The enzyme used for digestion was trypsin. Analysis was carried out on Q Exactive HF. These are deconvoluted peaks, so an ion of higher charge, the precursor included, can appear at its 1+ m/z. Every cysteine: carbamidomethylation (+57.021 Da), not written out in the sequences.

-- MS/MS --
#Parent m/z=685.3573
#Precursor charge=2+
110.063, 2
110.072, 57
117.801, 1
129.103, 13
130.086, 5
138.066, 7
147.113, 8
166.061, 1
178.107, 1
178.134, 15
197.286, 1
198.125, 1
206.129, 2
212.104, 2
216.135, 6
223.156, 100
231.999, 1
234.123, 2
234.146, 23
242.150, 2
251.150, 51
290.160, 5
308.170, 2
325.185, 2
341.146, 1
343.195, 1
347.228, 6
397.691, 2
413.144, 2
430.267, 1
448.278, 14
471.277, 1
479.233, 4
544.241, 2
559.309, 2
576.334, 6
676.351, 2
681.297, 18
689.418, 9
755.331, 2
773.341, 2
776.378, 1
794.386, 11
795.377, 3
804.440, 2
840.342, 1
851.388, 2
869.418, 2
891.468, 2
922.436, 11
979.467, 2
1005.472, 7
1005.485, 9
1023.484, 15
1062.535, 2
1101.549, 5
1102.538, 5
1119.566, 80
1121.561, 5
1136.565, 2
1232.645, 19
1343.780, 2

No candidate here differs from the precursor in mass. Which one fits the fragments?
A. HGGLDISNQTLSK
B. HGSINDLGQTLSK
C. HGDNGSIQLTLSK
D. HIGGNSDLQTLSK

Pick D, HIGGNSDLQTLSK.

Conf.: 0.99
Marked peaks: 110.072 is imm H; 129.103 is y(1)-H2O+; 130.086 is y(1)-NH3+; 147.113 is y(1)+; 216.135 is y(2)-H2O+; 223.156 is a(2)+; 234.146 is y(2)+; 242.150 is int LQ; 251.150 is b(2)+; 290.160 is b(3)-H2O+; 308.170 is b(3)+; 325.185 is int LQT-H2O; 341.146 is b(7)++; 343.195 is int LQT; 347.228 is y(3)+; 397.691 is b(8)++; 430.267 is y(4)-H2O+; 448.278 is y(4)+; 479.233 is b(5)+; 559.309 is y(5)-NH3+; 576.334 is y(5)+; 676.351 is precursor-H2O++; 681.297 is b(7)+; 689.418 is y(6)+; 776.378 is b(8)-H2O+; 794.386 is b(8)+; 804.440 is y(7)+; 891.468 is y(8)+; 922.436 is b(9)+; 1005.472 is b(10)-H2O+; 1023.484 is b(10)+; 1062.535 is y(10)+; 1101.549 is y(11)-H2O+; 1102.538 is y(11)-NH3+; 1119.566 is y(11)+; 1136.565 is b(11)+; 1232.645 is y(12)+